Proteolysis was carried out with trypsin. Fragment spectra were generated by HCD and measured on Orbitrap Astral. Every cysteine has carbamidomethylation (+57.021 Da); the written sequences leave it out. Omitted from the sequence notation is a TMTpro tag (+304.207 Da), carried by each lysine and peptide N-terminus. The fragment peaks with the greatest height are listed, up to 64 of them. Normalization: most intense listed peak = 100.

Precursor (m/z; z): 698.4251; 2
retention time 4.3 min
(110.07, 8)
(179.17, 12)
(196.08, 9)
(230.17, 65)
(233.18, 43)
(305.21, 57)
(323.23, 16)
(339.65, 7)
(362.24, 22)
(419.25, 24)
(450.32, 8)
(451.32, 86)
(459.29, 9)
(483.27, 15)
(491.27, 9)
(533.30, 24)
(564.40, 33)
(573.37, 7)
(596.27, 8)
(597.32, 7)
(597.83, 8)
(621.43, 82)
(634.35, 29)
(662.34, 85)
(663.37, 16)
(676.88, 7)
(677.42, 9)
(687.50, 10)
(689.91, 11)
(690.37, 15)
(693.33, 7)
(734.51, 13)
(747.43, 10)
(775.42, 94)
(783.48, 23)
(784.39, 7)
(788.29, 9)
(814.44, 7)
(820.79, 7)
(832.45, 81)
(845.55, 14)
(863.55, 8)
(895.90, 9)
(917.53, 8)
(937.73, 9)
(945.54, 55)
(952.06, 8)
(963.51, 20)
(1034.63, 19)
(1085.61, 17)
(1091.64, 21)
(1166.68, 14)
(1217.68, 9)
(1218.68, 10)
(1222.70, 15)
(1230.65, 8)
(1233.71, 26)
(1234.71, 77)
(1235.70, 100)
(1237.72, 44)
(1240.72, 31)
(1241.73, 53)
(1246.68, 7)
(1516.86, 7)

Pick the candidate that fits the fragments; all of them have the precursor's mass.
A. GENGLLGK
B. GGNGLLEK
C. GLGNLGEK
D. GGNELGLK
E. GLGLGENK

Chosen: D (GGNELGLK). The b and y ion matches total 8 for A, 7 for B, 4 for C, 13 for D and 4 for E.

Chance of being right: 99%
Fragment matches: 305.21 = whole tag; 362.24 = b1; 419.25 = b2; 451.32 = y1; 533.30 = b3; 564.40 = y2; 621.43 = y3; 634.35 = a4; 662.34 = b4; 689.91 = precursor-NH3++; 734.51 = y4; 747.43 = a5; 775.42 = b5; 814.44 = b6-H2O; 832.45 = b6; 845.55 = y5-H2O; 863.55 = y5; 917.53 = a7; 945.54 = b7; 1034.63 = y7